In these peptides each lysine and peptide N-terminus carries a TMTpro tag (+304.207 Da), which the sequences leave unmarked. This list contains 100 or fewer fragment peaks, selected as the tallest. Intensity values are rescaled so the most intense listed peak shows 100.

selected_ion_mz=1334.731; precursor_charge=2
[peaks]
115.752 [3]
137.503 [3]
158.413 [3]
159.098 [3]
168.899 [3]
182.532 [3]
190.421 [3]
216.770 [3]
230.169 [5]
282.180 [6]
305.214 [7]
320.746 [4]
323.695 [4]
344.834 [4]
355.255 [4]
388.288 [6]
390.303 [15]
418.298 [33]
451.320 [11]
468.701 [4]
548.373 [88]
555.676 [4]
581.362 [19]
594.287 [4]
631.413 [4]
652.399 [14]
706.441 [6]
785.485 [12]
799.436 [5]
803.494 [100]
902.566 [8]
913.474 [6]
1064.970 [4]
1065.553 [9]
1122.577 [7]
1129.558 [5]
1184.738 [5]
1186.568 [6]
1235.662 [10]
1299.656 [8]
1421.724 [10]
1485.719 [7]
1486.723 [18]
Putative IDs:
1) IYAM(+15.99)NSEGLGEPALVPGTPK (prob. 99%)
Elemental formula: C107[13C]14H196N24[15N]4O36S
Explained intensity: 82%
Species: Mus musculus
Fragment ions: 282.18 (internal PAL) | 305.21 (tag ion) | 390.30 (a1) | 418.30 (b1) | 451.32 (y1) | 548.37 (y2) | 581.36 (b2) | 631.41 (y3-H2O) | 652.40 (b3) | 706.44 (y4) | 785.49 (y5-H2O) | 799.44 (b4) | 803.49 (y5) | 902.57 (y6) | 913.47 (b5) | 1065.55 (b7-CH4SO) | 1122.58 (b8-CH4SO) | 1129.56 (b7) | 1186.57 (b8) | 1235.66 (b9-CH4SO) | 1299.66 (b9) | 1421.72 (b11-CH4SO) | 1485.72 (b11)

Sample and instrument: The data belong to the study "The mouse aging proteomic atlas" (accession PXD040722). The sample comes from Mus musculus. The sample: strain: C57BL/6J; genotype: wild type; mixed in run: ages 6, 15, 24 and 30 months. Proteolysis was carried out with trypsin. Acquisition was done on Orbitrap Fusion Lumos.